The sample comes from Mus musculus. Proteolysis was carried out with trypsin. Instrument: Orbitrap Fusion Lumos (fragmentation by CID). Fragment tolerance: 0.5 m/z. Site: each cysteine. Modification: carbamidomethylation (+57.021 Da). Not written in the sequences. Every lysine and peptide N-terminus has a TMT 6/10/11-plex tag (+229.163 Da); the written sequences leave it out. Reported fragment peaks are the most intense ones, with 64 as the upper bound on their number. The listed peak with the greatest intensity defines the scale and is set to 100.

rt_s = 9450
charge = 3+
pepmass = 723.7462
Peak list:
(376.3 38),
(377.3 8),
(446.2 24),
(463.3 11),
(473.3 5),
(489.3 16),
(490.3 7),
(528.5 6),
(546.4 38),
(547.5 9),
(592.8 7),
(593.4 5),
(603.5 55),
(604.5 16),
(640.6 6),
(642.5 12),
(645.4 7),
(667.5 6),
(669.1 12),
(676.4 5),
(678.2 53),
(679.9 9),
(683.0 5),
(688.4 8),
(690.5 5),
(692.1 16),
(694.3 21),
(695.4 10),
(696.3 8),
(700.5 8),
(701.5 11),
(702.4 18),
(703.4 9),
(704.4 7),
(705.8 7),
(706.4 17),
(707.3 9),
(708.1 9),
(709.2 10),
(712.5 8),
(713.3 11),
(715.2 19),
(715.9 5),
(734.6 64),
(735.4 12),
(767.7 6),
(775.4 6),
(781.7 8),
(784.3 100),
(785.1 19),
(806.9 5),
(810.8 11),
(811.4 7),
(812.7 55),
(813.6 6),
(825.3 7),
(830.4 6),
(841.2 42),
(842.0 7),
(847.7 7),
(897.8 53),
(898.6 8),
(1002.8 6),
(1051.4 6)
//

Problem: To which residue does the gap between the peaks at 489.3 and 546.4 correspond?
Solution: The two peaks differ by 57.1; this matches glycine (G), residue mass 57.0.

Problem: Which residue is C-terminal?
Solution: Residue: lysine (K).

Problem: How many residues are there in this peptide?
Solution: 18 residues.

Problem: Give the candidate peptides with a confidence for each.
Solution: {"ENTAQGPGAEVALVGGLK": "near certain, 99%"}

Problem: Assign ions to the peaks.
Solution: 784.3 (b14++) | 734.6 (b13++) | 603.5 (y4) | 812.7 (b15++) | 678.2 (b12++) | 897.8 (b17++) | 841.2 (b16++) | 376.3 (y1) | 546.4 (y3) | 702.4 (y5) | 604.5 (y4 13C) | 489.3 (y2) | 642.5 (b11++) | 547.5 (y3 13C) | 703.4 (y5 13C) | 377.3 (y1 13C) | 645.4 (b4) | 592.8 (b10++) | 490.3 (y2 13C) | 830.4 (b6) | 473.3 (b2)

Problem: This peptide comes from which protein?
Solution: Protein angel homolog 2 (Angel2, Q8K1C0), residues 488 to 505.

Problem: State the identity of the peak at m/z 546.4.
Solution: The identity of the m/z 546.4 peak is y3: the last 3 residues (GLK), charge 1+.